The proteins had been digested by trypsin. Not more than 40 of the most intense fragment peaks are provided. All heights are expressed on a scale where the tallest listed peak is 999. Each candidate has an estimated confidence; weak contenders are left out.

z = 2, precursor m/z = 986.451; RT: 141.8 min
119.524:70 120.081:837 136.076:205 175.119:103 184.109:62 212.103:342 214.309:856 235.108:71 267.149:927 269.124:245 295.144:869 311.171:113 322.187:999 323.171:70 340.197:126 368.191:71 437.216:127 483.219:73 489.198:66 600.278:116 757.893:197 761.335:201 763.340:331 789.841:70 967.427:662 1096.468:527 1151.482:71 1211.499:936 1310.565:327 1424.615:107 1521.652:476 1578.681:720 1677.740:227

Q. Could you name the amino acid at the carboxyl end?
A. The residue is arginine (R).

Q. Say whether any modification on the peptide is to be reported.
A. Modifications to report: none.

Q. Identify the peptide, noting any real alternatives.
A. FFVGPNVDEGFYYDFR (0.99)

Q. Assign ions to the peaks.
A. F immonium = 120.081 | Y immonium = 136.076 | y(1) = 175.119 | PN-28 internal = 184.109 | PN internal = 212.103 | a(2) = 267.149 | GPN internal = 269.124 | b(2) = 295.144 | PNV internal = 311.171 | y(2) = 322.187 | VGPN internal = 368.191 | y(3) = 437.216 | y(4) = 600.278 | y(12)^2 = 761.335 | y(5) = 763.340 | y(13)^2 = 789.841 | y(7) = 967.427 | y(8) = 1096.468 | y(9) = 1211.499 | y(10) = 1310.565 | y(11) = 1424.615 | y(12) = 1521.652 | y(13) = 1578.681 | y(14) = 1677.740

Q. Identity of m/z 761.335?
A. It is y(12)^2 at m/z 761.335: the last 12 residues (PNVDEGFYYDFR), charge 2+.

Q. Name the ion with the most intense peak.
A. The m/z 322.187 peak is y(2), meaning the last 2 residues (FR), charge 1+.

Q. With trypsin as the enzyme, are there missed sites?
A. No site was missed.

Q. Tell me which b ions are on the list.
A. b2.